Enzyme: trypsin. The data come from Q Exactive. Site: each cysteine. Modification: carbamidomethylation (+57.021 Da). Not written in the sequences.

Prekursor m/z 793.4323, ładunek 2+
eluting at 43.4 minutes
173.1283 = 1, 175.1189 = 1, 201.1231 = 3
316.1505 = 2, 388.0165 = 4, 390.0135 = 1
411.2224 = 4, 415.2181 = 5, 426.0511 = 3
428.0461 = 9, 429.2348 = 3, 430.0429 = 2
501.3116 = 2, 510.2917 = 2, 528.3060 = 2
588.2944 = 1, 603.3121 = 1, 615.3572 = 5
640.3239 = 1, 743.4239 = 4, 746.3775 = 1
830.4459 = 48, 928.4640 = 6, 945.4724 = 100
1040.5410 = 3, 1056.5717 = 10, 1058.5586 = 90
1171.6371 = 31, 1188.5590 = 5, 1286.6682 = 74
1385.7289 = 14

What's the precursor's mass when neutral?
Subtract 1.00728 from the m/z and multiply the result by 2: 1584.850 Da.

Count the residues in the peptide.
Residues: 14.

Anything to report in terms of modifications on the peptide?
No modification to report.

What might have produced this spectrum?
1. VTVDLLDSQNQVVR (confidence 0.99)

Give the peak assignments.
- 945.4724: y8
- 1058.5586: y9
- 1286.6682: y11
- 830.4459: y7
- 1171.6371: y10
- 1385.7289: y12
- 615.3572: y5
- 415.2181: b4
- 1040.5410: y9-H2O
- 429.2348: TVDL internal
- 201.1231: b2
- 501.3116: y4
- 510.2917: b5-H2O
- 316.1505: TVD internal
- 528.3060: b5
- 175.1189: y1
- 173.1283: a2

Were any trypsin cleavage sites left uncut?
It has none.

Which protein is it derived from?
Hypothetical secreted protein (CMN_01218, A0AAI8ZHN6), residues 267 to 280.

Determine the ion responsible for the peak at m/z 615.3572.
You are looking at y5 at m/z 615.3572, which corresponds to the last 5 residues (NQVVR), charge 1+.